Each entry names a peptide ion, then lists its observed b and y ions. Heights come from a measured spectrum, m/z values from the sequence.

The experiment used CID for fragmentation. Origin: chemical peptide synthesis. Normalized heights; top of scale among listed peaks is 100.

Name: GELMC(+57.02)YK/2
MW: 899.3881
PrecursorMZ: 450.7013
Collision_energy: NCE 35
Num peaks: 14
147.1128 2 y1
187.0713 37 b2
300.1554 23 b3
301.1273 4 y4++
310.1761 4 y2
357.6693 23 y5++
422.1906 15 y6++
431.1959 8 b4
470.2068 16 y3
591.2265 3 b5
601.2473 57 y4
714.3314 100 y5
754.2899 5 b6
843.3739 1 y6

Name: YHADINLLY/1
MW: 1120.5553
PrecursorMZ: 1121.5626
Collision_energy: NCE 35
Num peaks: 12
372.1666 2 b3
408.2493 1 y3
487.1936 4 b4
522.2922 1 y4
600.2776 10 b5
635.3763 1 y5
714.3206 11 b6
750.4033 1 y6
821.4404 1 y7
827.4046 43 b7
940.4887 100 b8
958.4993 2 y8

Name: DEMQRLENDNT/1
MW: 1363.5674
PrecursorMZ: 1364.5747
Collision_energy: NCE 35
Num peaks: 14
463.1783 1 y4
504.1759 1 b4
592.2209 1 y5
660.2770 4 b5
705.3050 1 y6
773.3610 2 b6
861.4061 1 y7
902.4036 12 b7
989.4647 1 y8
1016.4466 20 b8
1120.5051 18 y9
1131.4735 100 b9
1245.5165 10 b10
1249.5477 60 y10

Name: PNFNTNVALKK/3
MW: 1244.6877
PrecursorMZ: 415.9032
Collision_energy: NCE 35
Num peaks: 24
138.1075 1 y2++
147.1128 4 y1
212.1030 12 b2
230.1681 9 y4++
275.2078 5 y2
279.7023 8 y5++
336.7238 9 y6++
359.1714 6 b3
387.2476 8 y7++
388.2918 28 y3
444.2691 4 y8++
459.3289 100 y4
473.2143 16 b4
517.8033 31 y9++
550.2984 1 b10++
558.3973 32 y5
574.8248 36 y10++
672.4403 10 y6
688.3049 35 b6
773.4880 1 y7
787.3734 5 b7
858.4105 1 b8
887.5309 1 y8
971.4945 1 b9